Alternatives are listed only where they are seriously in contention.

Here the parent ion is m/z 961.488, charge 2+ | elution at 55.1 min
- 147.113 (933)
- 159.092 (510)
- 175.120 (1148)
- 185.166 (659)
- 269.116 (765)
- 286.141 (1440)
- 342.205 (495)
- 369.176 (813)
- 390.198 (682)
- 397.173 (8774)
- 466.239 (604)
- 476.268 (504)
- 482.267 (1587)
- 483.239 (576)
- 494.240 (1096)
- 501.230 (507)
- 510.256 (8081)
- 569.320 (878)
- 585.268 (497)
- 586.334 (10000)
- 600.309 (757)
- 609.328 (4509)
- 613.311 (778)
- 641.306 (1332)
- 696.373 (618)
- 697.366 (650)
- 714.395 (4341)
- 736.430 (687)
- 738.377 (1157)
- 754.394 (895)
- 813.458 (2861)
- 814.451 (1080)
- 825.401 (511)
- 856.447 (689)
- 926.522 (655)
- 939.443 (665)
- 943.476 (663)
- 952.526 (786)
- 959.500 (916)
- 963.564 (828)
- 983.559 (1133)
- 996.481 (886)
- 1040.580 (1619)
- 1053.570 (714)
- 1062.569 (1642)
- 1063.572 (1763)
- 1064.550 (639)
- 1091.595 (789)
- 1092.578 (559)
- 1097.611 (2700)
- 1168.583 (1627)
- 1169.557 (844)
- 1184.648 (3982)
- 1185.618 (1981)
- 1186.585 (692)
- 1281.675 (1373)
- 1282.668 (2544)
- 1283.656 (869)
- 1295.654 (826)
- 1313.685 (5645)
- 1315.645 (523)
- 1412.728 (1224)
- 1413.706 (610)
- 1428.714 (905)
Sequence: LNEHFLN(+0.98)TTDFLDTIK
Confidence: 65%
Also possible: anything else (35%)
Peaks accounted for: 147.113 (y1); 476.268 (y4); 736.430 (y6); 1053.570 (y9); 1168.583 (y10); 1281.675 (y11); 1428.714 (y12); 494.240 (b4); 641.306 (b5); 754.394 (b6); 585.268 (b10-NH3²⁺); 613.311 (a5)

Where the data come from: The sample was prepared from Homo sapiens. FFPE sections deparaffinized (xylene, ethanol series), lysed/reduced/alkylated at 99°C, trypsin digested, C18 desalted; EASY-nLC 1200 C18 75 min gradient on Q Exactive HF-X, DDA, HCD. Recorded for this sample: material: kidney biopsy, formalin-fixed paraffin-embedded; clinical group: focal segmental glomerulosclerosis (children). Proteolysis: trypsin. Which fragmentation method? HCD.